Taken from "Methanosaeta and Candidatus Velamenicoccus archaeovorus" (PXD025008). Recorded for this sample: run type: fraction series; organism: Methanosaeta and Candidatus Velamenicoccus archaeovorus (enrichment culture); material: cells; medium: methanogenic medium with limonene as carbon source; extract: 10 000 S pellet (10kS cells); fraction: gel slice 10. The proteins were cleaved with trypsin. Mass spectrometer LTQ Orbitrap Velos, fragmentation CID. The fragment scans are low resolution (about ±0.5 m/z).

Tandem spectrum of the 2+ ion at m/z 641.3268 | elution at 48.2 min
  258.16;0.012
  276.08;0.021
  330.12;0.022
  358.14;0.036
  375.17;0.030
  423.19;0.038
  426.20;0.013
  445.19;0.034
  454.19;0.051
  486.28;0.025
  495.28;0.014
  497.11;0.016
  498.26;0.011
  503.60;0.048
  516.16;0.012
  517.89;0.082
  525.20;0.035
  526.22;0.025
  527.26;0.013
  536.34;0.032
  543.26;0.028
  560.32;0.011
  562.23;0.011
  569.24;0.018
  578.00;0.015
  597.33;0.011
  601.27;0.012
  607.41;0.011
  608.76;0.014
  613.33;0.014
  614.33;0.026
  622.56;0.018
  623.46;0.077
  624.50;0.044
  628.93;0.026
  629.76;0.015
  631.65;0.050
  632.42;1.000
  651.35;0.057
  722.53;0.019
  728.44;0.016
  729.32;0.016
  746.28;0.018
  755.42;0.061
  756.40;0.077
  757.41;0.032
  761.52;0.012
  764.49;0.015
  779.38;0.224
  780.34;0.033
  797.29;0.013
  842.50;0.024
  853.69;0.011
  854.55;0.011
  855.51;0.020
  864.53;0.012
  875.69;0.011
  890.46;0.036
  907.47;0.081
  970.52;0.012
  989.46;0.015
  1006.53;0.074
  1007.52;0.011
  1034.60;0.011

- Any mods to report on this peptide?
  Modifications to report: none.

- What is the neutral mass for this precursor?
  Subtract 1.00728 from the m/z and multiply the result by 2: 1280.639 Da.

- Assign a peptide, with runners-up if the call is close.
  - QFVQGADIFEK	99%

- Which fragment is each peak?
  632.42 is prec-H2O 2+, 779.38 is y7, 907.47 is y8, 651.35 is y5, 454.19 is y8 2+, 423.19 is y3, 890.46 is y8-NH3, 358.14 is b3-NH3, 780.34 is y7 M+1, 536.34 is y4, 375.17 is b3, 543.26 is b5-NH3, 614.33 is b6-NH3, 486.28 is b4-NH3, 842.50 is b8-NH3